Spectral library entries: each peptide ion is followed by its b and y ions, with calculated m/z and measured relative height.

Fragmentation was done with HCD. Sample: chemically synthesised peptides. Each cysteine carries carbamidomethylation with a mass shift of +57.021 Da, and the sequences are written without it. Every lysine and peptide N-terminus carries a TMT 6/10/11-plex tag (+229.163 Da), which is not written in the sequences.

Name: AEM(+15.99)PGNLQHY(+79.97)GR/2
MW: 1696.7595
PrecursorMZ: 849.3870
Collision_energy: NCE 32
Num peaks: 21
175.12 20 y1
232.14 15 y2
301.21 44 b1
430.25 100 b2
475.17 20 y3
561.25 5 y9²⁺
577.29 66 b3
612.23 34 y4
731.36 4 b5
733.82 7 b10²⁺
762.33 7 b11²⁺
845.40 16 b6
853.37 16 y6
958.49 9 b7
967.41 12 y7
1024.44 14 y8
1086.55 13 b8
1121.49 75 y9
1223.60 6 b9
1268.52 9 y10
1523.66 5 b11

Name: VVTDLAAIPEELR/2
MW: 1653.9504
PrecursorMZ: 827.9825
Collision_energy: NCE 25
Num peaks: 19
175.12 26 y1
288.20 73 y2
329.24 89 b1
417.25 21 y3
428.31 53 b2
529.35 17 b3
643.34 55 y5
644.38 100 b4
756.43 16 y6
757.47 28 b5
898.50 17 y8
899.54 35 b7
1011.58 47 y9
1012.62 69 b8
1126.61 8 y10
1227.66 16 y11
1238.72 4 b10
1326.73 17 y12
1367.76 7 b11

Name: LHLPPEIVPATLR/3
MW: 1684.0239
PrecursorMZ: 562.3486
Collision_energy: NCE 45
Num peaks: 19
175.12 27 y1
240.66 6 b2²⁺
279.17 3 y5²⁺
288.20 5 y2
297.20 5 b3²⁺
343.25 59 b1
345.73 7 b4²⁺
389.25 4 y3
458.78 3 b6²⁺
460.29 7 y4
480.31 100 b2
546.82 1 y10²⁺
557.34 47 y5
593.40 39 b3
656.41 13 y6
769.49 13 y7
898.54 6 y8
916.55 1 b6
995.59 16 y9

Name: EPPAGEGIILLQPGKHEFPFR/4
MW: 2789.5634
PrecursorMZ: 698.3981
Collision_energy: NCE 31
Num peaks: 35
175.12 2 y1
359.21 7 b1
419.24 3 y3
448.59 11 y9³⁺
456.27 6 b2
491.27 16 y10³⁺
528.97 4 y11³⁺
566.31 6 y4
566.66 6 y12³⁺
595.34 2 y7²⁺
604.36 16 y13³⁺
623.85 4 y8²⁺
624.36 22 b4
642.05 2 y14³⁺
661.06 4 y15³⁺
672.37 100 y9²⁺
681.38 13 b5
695.35 2 y5
736.40 33 y10²⁺
792.95 60 y11²⁺
810.42 12 b6
832.41 2 y6
849.49 65 y12²⁺
867.44 71 b7
906.03 63 y13²⁺
962.57 4 y14²⁺
980.53 38 b8
991.08 11 y15²⁺
1055.60 1 y16²⁺
1084.11 2 y17²⁺
1093.61 12 b9
1206.69 5 b10
1319.78 2 b11
1343.74 5 y9
1447.84 1 b12

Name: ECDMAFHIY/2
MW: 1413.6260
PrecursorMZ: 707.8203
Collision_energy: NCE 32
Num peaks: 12
295.17 3 y2
359.21 2 b1
432.22 6 y3
519.24 1 b2
560.74 26 b7²⁺
579.29 1 y4
617.28 3 b8²⁺
634.27 22 b3
765.31 18 b4
836.35 62 b5
983.42 100 b6
1120.48 4 b7

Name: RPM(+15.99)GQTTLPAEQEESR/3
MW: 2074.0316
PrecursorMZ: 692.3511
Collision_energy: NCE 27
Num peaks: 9
262.15 31 y2
473.22 46 y8²⁺
509.27 23 b7²⁺
565.81 100 b8²⁺
648.29 8 y5
714.38 15 b11²⁺
842.93 8 b13²⁺
907.45 23 b14²⁺
945.43 46 y8

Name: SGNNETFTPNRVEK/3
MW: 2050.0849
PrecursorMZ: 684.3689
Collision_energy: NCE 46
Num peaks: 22
317.20 41 b1
374.22 33 b2
376.28 65 y1
380.75 4 y4²⁺
486.30 14 y6²⁺
488.27 72 b3
505.32 65 y2
536.82 2 y7²⁺
602.31 100 b4
604.39 44 y3
610.35 5 y8²⁺
660.88 5 y9²⁺
725.40 4 y10²⁺
731.35 87 b5
782.42 3 y11²⁺
832.40 55 b6
971.58 12 y6
979.47 23 b7
1072.63 3 y7
1080.52 9 b8
1219.70 3 y8
1320.75 3 y9

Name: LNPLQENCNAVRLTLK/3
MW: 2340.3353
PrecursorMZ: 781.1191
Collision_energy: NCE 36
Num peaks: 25
343.25 67 b1
376.28 40 y1
430.30 8 y5²⁺
457.30 100 b2
489.36 18 y2
515.35 5 y7²⁺
554.35 5 b3
572.37 5 y8²⁺
590.41 22 y3
652.39 2 y9²⁺
667.43 22 b4
703.49 18 y4
709.41 15 y10²⁺
773.93 8 y11²⁺
795.49 18 b5
819.93 2 b12²⁺
837.96 15 y12²⁺
859.59 2 y5
894.50 5 y13²⁺
924.54 15 b6
943.03 30 y14²⁺
983.54 2 b15²⁺
1000.05 15 y15²⁺
1038.58 8 b7
1417.81 2 y10

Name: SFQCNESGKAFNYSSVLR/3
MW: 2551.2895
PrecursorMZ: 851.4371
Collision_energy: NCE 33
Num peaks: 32
175.12 100 y1
288.20 22 y2
317.20 36 b1
387.27 6 y3
464.27 25 b2
474.30 8 y4
561.34 11 y5
592.33 28 b3
707.41 11 y10²⁺
724.40 14 y6
735.92 19 y11²⁺
748.88 42 b9²⁺
752.36 11 b4
779.43 61 y12²⁺
784.40 42 b10²⁺
838.44 17 y7
843.95 22 y13²⁺
857.93 28 b11²⁺
866.40 17 b5
900.98 22 y14²⁺
914.96 25 b12²⁺
980.99 25 y15²⁺
985.51 19 y8
995.45 19 b6
996.49 19 b13²⁺
1040.00 11 b14²⁺
1045.02 14 y16²⁺
1056.55 25 y9
1082.48 8 b7
1118.55 22 y17²⁺
1133.05 14 b16²⁺
1189.60 44 b17²⁺

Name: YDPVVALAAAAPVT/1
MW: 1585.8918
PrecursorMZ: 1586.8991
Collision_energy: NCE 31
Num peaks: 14
316.19 4 y3
387.22 2 y4
393.23 10 b1
508.26 100 b2
605.31 5 b3
704.38 34 b4
803.45 54 b5
874.49 71 b6
987.57 67 b7
1058.61 70 b8
1129.65 65 b9
1200.68 76 b10
1271.72 52 b11
1467.84 2 b13

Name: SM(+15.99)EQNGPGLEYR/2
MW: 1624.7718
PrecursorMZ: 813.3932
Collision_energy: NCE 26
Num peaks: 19
175.12 31 y1
317.20 15 b1
338.18 100 y2
464.24 7 b2
467.22 8 y3
580.31 3 y4
593.28 24 b3
721.34 13 b4
734.38 16 y6
791.40 28 y7
835.38 15 b5
892.40 16 b6
1033.51 29 y9
1046.48 5 b8
1159.56 12 b9
1162.55 5 y10
1288.60 49 b10
1309.58 5 y11
1451.67 15 b11

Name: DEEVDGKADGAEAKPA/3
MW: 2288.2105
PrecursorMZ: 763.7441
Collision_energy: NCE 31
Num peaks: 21
187.11 4 y2
345.20 10 b1
474.24 7 b2
544.37 4 y3
603.28 8 b3
615.40 9 y4
616.33 8 b7²⁺
651.85 11 b8²⁺
709.36 100 b9²⁺
736.93 79 y11²⁺
744.45 4 y5
773.39 8 b11²⁺
794.44 6 y12²⁺
817.38 39 b5
837.91 12 b12²⁺
843.97 9 y13²⁺
872.50 32 y7
908.50 4 y14²⁺
973.02 8 y15²⁺
987.53 4 y8
1058.57 6 y9

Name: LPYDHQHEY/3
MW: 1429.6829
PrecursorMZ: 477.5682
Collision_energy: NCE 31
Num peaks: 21
182.08 29 y1
311.12 2 y2
343.25 100 b1
357.15 11 y5²⁺
414.67 3 y6²⁺
428.23 19 b5²⁺
440.31 6 b2
448.18 13 y3
492.26 55 b6²⁺
544.73 7 y8²⁺
560.79 41 b7²⁺
576.24 5 y4
603.37 16 b3
625.31 22 b8²⁺
713.30 9 y5
718.40 85 b4
828.33 10 y6
855.46 33 b5
983.51 48 b6
991.39 2 y7
1088.44 3 y8

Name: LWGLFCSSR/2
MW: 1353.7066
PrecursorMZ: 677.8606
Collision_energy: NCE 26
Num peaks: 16
175.12 28 y1
262.15 5 y2
343.25 100 b1
349.18 6 y3
509.21 5 y4
529.33 28 b2
586.36 16 b3
656.28 10 y5
699.44 28 b4
769.37 5 y6
826.39 36 y7
846.51 21 b5
1006.54 13 b6
1012.47 65 y8
1093.57 9 b7
1180.60 9 b8